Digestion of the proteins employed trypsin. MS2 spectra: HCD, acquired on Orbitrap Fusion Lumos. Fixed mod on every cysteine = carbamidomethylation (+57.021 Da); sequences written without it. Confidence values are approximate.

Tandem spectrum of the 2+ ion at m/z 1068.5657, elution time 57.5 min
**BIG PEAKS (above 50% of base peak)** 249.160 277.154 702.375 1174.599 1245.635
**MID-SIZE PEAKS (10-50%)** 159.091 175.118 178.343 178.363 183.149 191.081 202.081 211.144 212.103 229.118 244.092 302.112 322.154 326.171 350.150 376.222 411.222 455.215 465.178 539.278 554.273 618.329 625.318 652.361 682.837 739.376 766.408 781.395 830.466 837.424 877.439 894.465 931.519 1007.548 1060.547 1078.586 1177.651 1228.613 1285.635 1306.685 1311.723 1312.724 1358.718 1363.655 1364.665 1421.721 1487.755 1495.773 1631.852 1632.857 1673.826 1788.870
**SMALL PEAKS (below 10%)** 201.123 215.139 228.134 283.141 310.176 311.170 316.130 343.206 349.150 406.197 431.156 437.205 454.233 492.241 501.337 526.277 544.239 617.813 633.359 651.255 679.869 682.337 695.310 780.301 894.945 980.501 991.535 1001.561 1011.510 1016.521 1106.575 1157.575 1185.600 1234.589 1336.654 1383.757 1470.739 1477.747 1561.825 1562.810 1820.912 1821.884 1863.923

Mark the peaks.
310.18 y2 +YK | 411.22 y3 +T | 539.28 y4 +Q | 652.36 y5 +L | 766.41 y6 +N | 894.47 y7 +Q | 1007.55 y8 +I | 1078.59 y9 +A | 1177.65 y10 +V | 1306.69 y11 +E | 1421.72 y12 +D | 1631.85 y14 +PI | 277.15 b2 +YL | 376.22 b3 +V | 877.44 y7-NH3 | 249.16 a2 | 326.17 VEP internal | 455.22 EPID internal | 625.32 PIDEVA internal | 1632.86 y14 iso1

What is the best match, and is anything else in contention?
YLVEPIDEVAIQNLQTYK
Confidence: confident

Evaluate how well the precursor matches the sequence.
Calculated m/z: 1068.5648; error: +0.8 ppm.

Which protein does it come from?
Heat shock protein 90-5, chloroplastic (HSP90-5, Q9SIF2), residues 563 to 580; number of other genes with the same peptide: 2.